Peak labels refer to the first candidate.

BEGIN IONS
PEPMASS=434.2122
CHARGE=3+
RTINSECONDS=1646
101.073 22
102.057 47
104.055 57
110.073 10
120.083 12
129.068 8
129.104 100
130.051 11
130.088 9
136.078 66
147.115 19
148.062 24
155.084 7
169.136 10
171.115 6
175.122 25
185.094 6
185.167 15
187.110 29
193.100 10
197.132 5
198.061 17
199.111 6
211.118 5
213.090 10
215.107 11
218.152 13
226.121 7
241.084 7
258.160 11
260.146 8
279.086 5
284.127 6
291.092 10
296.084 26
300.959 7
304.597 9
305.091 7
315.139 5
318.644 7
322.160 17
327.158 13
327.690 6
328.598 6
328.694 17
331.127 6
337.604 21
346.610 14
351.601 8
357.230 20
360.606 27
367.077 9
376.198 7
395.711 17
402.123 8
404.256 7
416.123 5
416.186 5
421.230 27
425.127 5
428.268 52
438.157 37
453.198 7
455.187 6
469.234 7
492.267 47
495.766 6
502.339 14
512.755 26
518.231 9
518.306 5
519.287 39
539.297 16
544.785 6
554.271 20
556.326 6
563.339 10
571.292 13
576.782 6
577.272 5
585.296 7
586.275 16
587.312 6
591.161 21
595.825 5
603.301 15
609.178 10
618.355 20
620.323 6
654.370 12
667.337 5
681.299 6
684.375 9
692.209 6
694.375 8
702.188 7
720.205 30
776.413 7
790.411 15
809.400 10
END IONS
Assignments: {"imm Q": 101.073, "imm E": 102.057, "imm M": 104.055, "imm Y": 136.078, "y1": 175.122, "y3++": 211.118, "y2-CH4SO": 258.160, "b2": 260.146, "y2": 322.160, "y3-CH4SO": 357.230, "y3": 421.230, "y4-CH4SO": 428.268, "y4": 492.267, "b4": 518.231, "y5-CH4SO": 556.326, "y9-NH3++": 576.782, "y9++": 585.296, "y5-NH3": 603.301, "y5": 620.323, "b5": 681.299}
Likeliest peptide: MKEEYQAVM(ox)R
Reliability: 99%
Lower-ranked matches: none close
Mods: oxidation on M9 | Chemical formula: C54H89N15O18S2 | Theoretical neutral mass: 1299.5951 Da | Mass error: +15.1 ppm | Neutral mass: 1299.615 Da | Order not shown by the fragments: none
Another precursor seems to contribute: ANKQELVDSVAK (3+), giving y1 147.115, y2 218.152, y4 404.256, y5 519.287, b5 571.292, y6 618.355, b6 684.375

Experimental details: Sample details: material: bacterial cells; medium: meat simulation medium; time: exponential growth phase. Protein digestion was performed with trypsin. Acquisition details: instrument Q Exactive HF-X, fragmentation HCD.